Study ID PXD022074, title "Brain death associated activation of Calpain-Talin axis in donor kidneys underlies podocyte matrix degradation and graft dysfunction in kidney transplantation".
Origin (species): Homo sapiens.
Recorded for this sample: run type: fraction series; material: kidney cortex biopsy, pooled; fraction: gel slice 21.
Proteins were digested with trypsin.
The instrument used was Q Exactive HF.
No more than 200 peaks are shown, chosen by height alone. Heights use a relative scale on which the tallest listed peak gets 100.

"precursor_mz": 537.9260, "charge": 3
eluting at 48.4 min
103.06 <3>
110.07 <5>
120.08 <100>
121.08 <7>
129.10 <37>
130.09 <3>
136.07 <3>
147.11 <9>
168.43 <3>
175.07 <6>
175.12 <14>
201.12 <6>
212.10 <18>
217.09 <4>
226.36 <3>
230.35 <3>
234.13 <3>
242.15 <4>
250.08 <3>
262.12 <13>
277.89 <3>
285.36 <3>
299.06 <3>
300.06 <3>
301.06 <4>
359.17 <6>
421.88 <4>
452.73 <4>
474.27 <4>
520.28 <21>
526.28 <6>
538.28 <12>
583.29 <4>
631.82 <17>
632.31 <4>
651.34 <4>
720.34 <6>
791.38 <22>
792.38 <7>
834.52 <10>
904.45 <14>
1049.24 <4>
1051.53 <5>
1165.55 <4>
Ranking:
#1 DSFPNFLAC[Carbamidomethyl]KQER (confident, 99%)
Monoisotopic mass: 1610.7511 Da | Error: +3.1 ppm | Share of listed intensity explained: 60% | Cleavages seen: 7 of 12 | Protein match: NADH dehydrogenase [ubiquinone] 1 beta subcomplex subunit 7 (NDUFB7, P17568) | Position in protein: 72-84 | Stretches of unproven order: D1-F3, C9-E12
Explained peaks: y1 at 175.12; y5 at 720.34; y6 at 791.38; y7 at 904.45; y7(2+) at 452.73; y8 at 1051.53; y8(2+) at 526.28; y9(2+) at 583.29; y10(2+) at 631.82; a2 at 175.07; internal PN at 212.10; internal NF-CO at 234.13; internal NF at 262.12; internal FPN at 359.17; Imm-F at 120.08; Imm-F 13C at 121.08; y10(2+) 13C at 632.31; y6 13C at 792.38